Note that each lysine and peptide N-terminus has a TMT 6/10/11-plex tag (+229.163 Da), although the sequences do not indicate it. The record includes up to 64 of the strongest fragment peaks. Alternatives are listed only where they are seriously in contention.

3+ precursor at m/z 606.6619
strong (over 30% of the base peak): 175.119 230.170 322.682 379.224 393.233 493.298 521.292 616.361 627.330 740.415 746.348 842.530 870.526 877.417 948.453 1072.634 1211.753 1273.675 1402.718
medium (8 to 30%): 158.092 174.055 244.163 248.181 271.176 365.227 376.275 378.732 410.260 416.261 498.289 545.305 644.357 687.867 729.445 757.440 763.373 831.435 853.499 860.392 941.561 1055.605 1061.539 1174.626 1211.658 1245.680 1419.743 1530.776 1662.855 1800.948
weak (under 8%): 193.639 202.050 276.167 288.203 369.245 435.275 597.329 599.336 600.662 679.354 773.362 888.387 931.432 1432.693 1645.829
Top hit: REELIANW[Dioxidation]EQIR
Confidence in the match: 90%
Modifications: dioxidation on W8
Elemental formula: C76[13C]4H129N22[15N]O25
Theoretical neutral mass: 1816.9635 Da
Cleavages seen: 10 of 11
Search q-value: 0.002
Neutral mass: 1816.964 Da
Order not fixed by the main ion series: none
Peak annotations: 175.12 -> y1 +R, 288.20 -> y2 +I, 416.26 -> y3 +Q, 545.31 -> y4 +E, 763.37 -> y5 +W[Dioxidation], 877.42 -> y6 +N, 948.45 -> y7 +A, 1061.54 -> y8 +I, 1174.63 -> y9 +L, 193.64 -> b1^2 +R, 644.36 -> b3 +EE, 322.68 -> b3^2, 757.44 -> b4 +L, 379.22 -> b4^2, 870.53 -> b5 +I, 941.56 -> b6 +A, 1055.61 -> b7 +N, 1273.68 -> b8 +W[Dioxidation], 1402.72 -> b9 +E, 1530.78 -> b10 +Q, 158.09 -> y1-NH3, 271.18 -> y2-NH3, 746.35 -> y5-NH3, 860.39 -> y6-NH3, 931.43 -> y7-NH3, 498.29 -> b2-NH3, 627.33 -> b3-NH3, 740.42 -> b4-NH3, 853.50 -> b5-NH3, 616.36 -> a3, 729.45 -> a4, 842.53 -> a5, 1245.68 -> a8, 600.66 -> prec-H2O^3, 230.17 -> tag ion

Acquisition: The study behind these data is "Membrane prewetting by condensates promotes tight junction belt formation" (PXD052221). The sample is from Canis lupus familiaris. APEX2 biotin-phenol labelling, SP3 digestion with trypsin, TMT10plex labelling, high-pH fractionation into 6 fractions, nanoLC on Orbitrap Fusion Lumos, data-dependent acquisition. Sample details: strain: MDCK-II. Proteolysis: trypsin. Mass spectrometer: Orbitrap Fusion Lumos.